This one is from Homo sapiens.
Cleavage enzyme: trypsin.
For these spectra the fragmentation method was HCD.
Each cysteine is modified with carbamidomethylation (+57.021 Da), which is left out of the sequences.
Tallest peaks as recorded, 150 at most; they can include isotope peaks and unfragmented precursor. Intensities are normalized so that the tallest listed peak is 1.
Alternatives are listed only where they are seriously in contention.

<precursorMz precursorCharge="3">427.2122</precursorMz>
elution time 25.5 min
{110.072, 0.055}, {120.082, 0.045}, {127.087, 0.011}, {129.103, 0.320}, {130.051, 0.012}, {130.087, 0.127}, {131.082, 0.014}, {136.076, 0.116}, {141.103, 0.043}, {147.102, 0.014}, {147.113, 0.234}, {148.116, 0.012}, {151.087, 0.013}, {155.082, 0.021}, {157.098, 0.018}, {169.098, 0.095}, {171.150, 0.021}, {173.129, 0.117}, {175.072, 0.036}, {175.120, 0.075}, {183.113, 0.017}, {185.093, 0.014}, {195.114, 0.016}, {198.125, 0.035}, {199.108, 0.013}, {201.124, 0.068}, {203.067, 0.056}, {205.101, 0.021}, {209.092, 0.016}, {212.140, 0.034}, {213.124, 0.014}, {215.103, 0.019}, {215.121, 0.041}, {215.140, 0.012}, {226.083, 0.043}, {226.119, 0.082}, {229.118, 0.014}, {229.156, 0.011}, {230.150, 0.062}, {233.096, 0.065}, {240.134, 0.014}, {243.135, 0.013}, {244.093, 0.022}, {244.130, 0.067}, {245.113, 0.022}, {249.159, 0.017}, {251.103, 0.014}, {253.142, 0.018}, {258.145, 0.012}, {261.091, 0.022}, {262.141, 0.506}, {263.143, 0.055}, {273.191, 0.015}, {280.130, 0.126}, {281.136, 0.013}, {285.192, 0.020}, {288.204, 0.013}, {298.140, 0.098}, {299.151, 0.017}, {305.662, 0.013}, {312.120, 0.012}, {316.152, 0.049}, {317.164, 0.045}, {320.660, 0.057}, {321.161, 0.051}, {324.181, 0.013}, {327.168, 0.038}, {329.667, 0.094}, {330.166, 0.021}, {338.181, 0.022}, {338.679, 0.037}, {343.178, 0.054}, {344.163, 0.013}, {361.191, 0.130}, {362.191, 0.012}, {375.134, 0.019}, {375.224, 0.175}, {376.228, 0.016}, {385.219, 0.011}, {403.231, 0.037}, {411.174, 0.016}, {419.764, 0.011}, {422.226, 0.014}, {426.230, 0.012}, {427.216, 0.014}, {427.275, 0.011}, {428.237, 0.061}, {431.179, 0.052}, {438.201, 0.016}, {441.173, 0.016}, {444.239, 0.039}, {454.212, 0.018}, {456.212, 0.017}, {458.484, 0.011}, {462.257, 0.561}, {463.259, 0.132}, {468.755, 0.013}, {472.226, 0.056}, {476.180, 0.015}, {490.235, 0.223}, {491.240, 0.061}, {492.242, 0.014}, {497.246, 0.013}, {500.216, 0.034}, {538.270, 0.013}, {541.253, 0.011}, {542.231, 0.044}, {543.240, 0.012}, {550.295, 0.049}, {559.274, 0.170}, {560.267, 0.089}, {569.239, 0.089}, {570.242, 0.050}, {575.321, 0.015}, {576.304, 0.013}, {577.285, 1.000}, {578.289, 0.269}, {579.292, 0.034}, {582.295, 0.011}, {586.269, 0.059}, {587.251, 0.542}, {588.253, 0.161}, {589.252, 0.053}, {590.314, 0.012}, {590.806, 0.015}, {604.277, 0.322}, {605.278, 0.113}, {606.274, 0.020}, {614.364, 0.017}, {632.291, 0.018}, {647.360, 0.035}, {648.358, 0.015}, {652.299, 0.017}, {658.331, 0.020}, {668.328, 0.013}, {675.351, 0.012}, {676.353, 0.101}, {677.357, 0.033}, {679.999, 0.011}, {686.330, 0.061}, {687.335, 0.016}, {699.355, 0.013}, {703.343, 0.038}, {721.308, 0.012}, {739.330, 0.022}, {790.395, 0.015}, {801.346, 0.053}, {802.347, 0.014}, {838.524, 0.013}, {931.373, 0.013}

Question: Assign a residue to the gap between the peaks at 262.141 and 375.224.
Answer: The match is leucine or isoleucine (L/I): gap 113.083, residue mass 113.084.

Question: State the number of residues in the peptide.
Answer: Length: 11 residues.

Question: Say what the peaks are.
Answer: 147.113 (y1 +K), 262.141 (y2 +D), 375.224 (y3 +L), 462.257 (y4 +S), 577.285 (y5 +D), 676.353 (y6 +V), 338.679 (y6++), 790.395 (y7 +N), 230.150 (b2 +KT), 361.191 (b3 +M), 490.235 (b4 +E), 604.277 (b5 +N), 703.343 (b6 +V), 129.103 (y1-H2O), 130.087 (y1-NH3), 244.130 (y2-H2O), 245.113 (y2-NH3), 559.274 (y5-H2O), 212.140 (b2-H2O), 213.124 (b2-NH3), 343.178 (b3-H2O), 344.163 (b3-NH3), 472.226 (b4-H2O), 586.269 (b5-H2O), 587.251 (b5-NH3), 801.346 (b7-NH3), 675.351 (a6), 427.216 (parent+++), 173.129 (int(SL-CO)), 175.072 (int(DS-CO)), 183.113 (int(SL-H2O)), 201.124 (int(SL)), 203.067 (int(DS)), 205.101 (int(TM-CO)), 215.103 (int(VD)), 226.083 (int(EN-H2O)), 229.118 (int(LD)), 233.096 (int(TM)), 244.093 (int(EN)), 261.091 (int(ME)), 298.140 (int(DSL-H2O)), 316.152 (int(DSL)), 375.134 (int(MEN)), 431.179 (int(DSLD)), 476.180 (int(TMEN)), 148.116 (y1 isotope), 263.143 (y2 isotope), 362.191 (b3 isotope), 376.228 (y3 isotope), 463.259 (y4 isotope), 491.240 (b4 isotope), 492.242 (b4 2nd isotope), 578.289 (y5 isotope), 579.292 (y5 2nd isotope), 588.253 (b5-NH3 isotope), 589.252 (b5-NH3 2nd isotope), 605.278 (b5 isotope), 677.357 (y6 isotope), 802.347 (b7-NH3 isotope)

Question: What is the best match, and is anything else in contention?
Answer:
1) KTMENVDSLDK [99%]

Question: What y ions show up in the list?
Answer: y1, y2, y3, y4, y5, y6 and y7.

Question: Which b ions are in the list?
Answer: b2, b3, b4, b5 and b6.

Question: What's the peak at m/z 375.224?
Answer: m/z 375.224 is labelled y3, which refers to the last 3 residues (LDK), charge 1+.